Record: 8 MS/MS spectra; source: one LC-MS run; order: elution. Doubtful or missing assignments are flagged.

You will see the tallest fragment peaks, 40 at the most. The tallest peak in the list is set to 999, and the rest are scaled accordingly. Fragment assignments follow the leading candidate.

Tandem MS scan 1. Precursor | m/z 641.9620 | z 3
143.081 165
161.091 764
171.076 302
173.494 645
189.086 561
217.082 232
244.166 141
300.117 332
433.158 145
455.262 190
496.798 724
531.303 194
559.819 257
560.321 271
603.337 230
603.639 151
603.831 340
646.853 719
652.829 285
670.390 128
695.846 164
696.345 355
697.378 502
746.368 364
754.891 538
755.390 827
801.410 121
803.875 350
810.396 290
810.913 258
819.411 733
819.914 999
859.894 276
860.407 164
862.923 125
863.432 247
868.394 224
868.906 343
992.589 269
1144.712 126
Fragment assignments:
244.17  y2 +PK
455.26  y5 +PGG
670.39  y7 +KS
992.59  y10 +PPK
496.80  y10 2+
695.85  y14 2+
746.37  y15 2+ +T
803.88  y16 2+ +D
868.39  y17 2+ +E
189.09  b2 +TS
433.16  b4 +ED
531.30  y11-H3PO4 2+
559.82  y12-H3PO4 2+
603.34  y13-H3PO4 2+
646.85  y14-H3PO4 2+
697.38  y15-H3PO4 2+
754.89  y16-H3PO4 2+
819.41  y17-H3PO4 2+
859.89  y17-NH3 2+
862.92  y18-H3PO4 2+
171.08  b2-H2O
300.12  b3-H2O
161.09  a2
217.08  internal SE
560.32  y12-H3PO4 2+ isotope
755.39  y16-H3PO4 2+ isotope
819.91  y17-H3PO4 2+ isotope
863.43  y18-H3PO4 2+ isotope
Ranking:
- TSEDTSSGS(+79.97)PPKKSPGGPK [firm]
Calculated monoisotopic mass: 1922.8623 Da
Error: +1.0 ppm
Protein's organism: Mus musculus
Neutral mass: 1922.864 Da
Stretches of unproven order: T1-S2, S6-S9, P10-K12, K13-S14, P15-G17, P18-K19

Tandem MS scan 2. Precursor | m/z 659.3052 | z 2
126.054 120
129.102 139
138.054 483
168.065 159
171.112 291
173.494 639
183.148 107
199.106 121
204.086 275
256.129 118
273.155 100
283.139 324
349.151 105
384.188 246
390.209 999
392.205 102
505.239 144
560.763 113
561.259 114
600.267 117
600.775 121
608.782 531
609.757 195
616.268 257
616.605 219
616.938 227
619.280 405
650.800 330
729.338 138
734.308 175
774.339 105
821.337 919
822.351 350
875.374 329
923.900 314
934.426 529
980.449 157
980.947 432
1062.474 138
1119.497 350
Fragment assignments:
390.21  y3 +SRQ
505.24  y4 +N(+0.98)
619.28  y5 +N
734.31  y6 +D
821.34  y7 +S
934.43  y8 +L
1062.47  y9 +Q
1119.50  y10 +G
608.78  y11 2+ +P
199.11  b2 +TP
256.13  b3 +G
384.19  b4 +Q
600.27  y11-NH3 2+
171.11  a2
650.80  precursor-NH3 2+
283.14  internal PGQ
600.78  y11-NH3 2+ isotope
Ranking:
- TPGQLSDNN(+0.98)SRQ [firm]
Calculated monoisotopic mass: 1316.5957 Da
Error: +0.1 ppm
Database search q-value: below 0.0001
Protein's organism: Mus musculus
Neutral mass: 1316.596 Da
Stretches of unproven order: S10-Q12

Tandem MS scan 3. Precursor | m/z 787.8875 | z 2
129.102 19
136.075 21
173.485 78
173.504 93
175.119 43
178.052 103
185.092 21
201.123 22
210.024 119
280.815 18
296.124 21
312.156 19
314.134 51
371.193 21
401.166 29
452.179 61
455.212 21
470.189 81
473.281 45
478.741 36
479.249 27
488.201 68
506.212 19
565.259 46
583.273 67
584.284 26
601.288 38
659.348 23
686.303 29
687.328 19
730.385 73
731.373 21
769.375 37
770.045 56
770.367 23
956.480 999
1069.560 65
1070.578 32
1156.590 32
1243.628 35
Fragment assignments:
175.12  y1 +R
473.28  y4 +GQI
659.35  y6 +GE
730.39  y7 +A
956.48  y9 +PE
478.74  y9 2+
1069.56  y10 +I
1156.59  y11 +S
1243.63  y12 +S
506.21  b5
314.13  b3-H2O
401.17  b4-H2O
488.20  b5-H2O
601.29  b6-H2O
201.12  internal SI
Ranking:
- ETTSSIPEAGEGQIR [firm]
Calculated monoisotopic mass: 1573.7584 Da
Error: +1.3 ppm
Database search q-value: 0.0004
Protein's organism: Mus musculus
Neutral mass: 1573.760 Da
Termini: one end was not made by the enzyme
Stretches of unproven order: E1-T3, P7-E8, G10-E11, G12-I14

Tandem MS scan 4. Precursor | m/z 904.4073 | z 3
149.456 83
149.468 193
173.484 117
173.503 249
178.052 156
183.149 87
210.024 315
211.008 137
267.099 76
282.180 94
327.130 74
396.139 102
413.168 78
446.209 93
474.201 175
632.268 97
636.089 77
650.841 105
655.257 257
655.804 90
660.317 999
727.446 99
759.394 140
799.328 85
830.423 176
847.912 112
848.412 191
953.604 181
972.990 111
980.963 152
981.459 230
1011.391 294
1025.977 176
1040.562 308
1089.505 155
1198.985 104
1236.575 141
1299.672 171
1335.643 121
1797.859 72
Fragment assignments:
660.32  y6
759.39  y7 +V
830.42  y8 +A
1040.56  y10 +PL
847.91  y16 2+
1025.98  y20 2+
282.18  internal PLA
413.17  internal PGEE
655.26  internal PPEDTD
848.41  y16 2+ isotope
Ranking:
- MEADGGVPN(+0.98)GSPPEDTDPLAVPGEETK with an M+1 precursor [tentative]
Neutral mass: 2710.200 Da (M+1 peak)

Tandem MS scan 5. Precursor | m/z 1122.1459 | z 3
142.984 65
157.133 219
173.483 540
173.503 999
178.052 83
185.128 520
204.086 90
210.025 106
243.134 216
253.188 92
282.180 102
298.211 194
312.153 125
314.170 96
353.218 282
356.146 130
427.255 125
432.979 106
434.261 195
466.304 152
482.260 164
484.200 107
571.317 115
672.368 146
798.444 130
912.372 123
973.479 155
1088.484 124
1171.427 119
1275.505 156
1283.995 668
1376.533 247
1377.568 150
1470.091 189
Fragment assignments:
434.26  y4
571.32  y5 +H
672.37  y6 +T
973.48  y8 +DW
1088.48  y9 +D
912.37  y17 2+
1284.00  y23 2+
1376.53  y25 2+ +GQ
185.13  b2 +IA
298.21  b3 +L
427.26  b4 +E
798.44  b8
1275.51  y23-NH3 2+
157.13  a2
243.13  internal LE
314.17  internal ALE
356.15  internal PEE
484.20  internal QPEE
Ranking:
- IALESVGQPEEQMESGN(+0.98)C(+57.02)SGGDDDWTHLSSK [fair]
Neutral mass: 3363.416 Da

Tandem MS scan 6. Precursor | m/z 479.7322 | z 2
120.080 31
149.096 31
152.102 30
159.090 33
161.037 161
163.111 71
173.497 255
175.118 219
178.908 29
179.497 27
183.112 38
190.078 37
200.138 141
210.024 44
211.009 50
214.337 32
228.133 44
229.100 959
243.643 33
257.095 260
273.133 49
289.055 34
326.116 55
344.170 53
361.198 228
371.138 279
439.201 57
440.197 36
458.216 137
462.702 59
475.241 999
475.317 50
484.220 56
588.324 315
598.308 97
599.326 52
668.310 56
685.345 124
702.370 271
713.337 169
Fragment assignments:
175.12  y1 +R
361.20  y2 +W
475.24  y3 +N
588.32  y4 +I
702.37  y5 +N
257.10  b2 +C(+39.99)I
371.14  b3 +N
484.22  b4 +I
344.17  y2-NH3
458.22  y3-NH3
685.35  y5-NH3
229.10  a2
200.14  internal IN-CO
228.13  internal IN
159.09  W immonium
Ranking:
- C(+39.99)ININWR [fair]
Neutral mass: 957.450 Da

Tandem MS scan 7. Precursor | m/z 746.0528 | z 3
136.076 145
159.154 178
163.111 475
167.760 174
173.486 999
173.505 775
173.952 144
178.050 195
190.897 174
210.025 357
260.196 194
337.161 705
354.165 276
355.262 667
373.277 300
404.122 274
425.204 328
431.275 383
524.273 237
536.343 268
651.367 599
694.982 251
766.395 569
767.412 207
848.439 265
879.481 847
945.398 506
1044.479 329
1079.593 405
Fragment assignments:
260.20  y2 +IK
373.28  y3 +L
536.34  y4 +Y
651.37  y5 +N(+0.98)
766.40  y6 +D
879.48  y7 +L
1079.59  y9 +SL
945.40  b8
1044.48  b9 +V
354.17  b3-H2O
425.20  b4-H2O
524.27  b5-H2O
404.12  internal C(+57.02)QD
136.08  Y immonium
Ranking:
- ELEAVC(+57.02)QDVLSLLDN(+0.98)YLIK [firm]
Calculated monoisotopic mass: 2235.1345 Da
Error: +0.9 ppm
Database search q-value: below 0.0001
Protein's organism: Mus musculus
Neutral mass: 2235.137 Da
Stretches of unproven order: E1-D8, S11-L12, I18-K19

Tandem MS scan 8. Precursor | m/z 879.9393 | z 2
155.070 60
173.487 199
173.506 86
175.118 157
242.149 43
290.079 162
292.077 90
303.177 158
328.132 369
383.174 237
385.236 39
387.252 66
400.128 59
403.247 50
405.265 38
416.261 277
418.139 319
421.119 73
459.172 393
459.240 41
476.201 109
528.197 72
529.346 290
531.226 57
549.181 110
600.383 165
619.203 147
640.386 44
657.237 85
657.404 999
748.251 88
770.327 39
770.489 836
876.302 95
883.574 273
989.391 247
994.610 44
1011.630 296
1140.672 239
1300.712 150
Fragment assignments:
175.12  y1 +R
303.18  y2 +Q
416.26  y3 +L
529.35  y4 +L
600.38  y5 +A
657.40  y6 +G
770.49  y7 +L
883.57  y8 +I
1011.63  y9 +Q
1140.67  y10 +E
1300.71  y11 +C(+57.02)
328.13  b3 +C(+39.99)LA
459.17  b4 +M
619.20  b5 +C(+57.02)
748.25  b6 +E
876.30  b7 +Q
989.39  b8 +I
994.61  y9-NH3
242.15  internal QI
290.08  internal C(+57.02)E
292.08  internal MC(+57.02)
400.13  internal C(+57.02)EQ-H2O
418.14  internal C(+57.02)EQ
421.12  internal MC(+57.02)E
476.20  internal LAMC(+57.02)
531.23  internal C(+57.02)EQI
549.18  internal MC(+57.02)EQ
Ranking:
- C(+39.99)LAMC(+57.02)EQILGALLQR [fair]
Neutral mass: 1757.864 Da

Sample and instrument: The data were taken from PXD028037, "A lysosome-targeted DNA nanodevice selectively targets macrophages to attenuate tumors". This sample is of Mus musculus origin. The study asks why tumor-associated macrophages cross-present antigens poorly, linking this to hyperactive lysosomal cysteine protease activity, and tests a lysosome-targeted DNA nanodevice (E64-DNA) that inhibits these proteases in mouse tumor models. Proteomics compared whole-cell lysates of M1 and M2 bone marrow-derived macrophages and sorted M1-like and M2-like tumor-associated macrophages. Proteolytic enzyme: trypsin. Measured on Orbitrap Fusion Lumos (HCD).